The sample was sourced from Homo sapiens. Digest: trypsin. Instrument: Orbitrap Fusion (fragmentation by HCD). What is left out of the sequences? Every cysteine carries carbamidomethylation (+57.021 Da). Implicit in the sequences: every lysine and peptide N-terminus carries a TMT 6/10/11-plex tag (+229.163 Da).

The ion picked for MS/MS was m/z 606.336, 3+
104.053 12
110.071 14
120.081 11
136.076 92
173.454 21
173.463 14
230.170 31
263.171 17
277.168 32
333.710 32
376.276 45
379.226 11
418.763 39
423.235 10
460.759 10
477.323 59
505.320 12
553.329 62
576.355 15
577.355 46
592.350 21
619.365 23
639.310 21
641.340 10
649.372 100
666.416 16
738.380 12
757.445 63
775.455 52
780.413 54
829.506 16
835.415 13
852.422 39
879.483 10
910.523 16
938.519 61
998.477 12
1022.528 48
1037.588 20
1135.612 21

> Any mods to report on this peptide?
Nope.

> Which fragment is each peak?
y1 at 376.276, y2 at 477.323, y3 at 592.350, y4 at 649.372, y5 at 780.413, y6 at 879.483, b3 at 577.355, b5 at 775.455, b6 at 938.519, b7 at 1037.588, b5-H2O at 757.445, a6 at 910.523, imm(M) at 104.053, imm(F) at 120.081, imm(Y) at 136.076, cleaved tag at 230.170

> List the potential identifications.
- VTFPTYVMGDTK [0.99]

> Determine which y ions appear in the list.
y1, y2, y3, y4, y5 and y6.

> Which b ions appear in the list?
b3, b5, b6 and b7.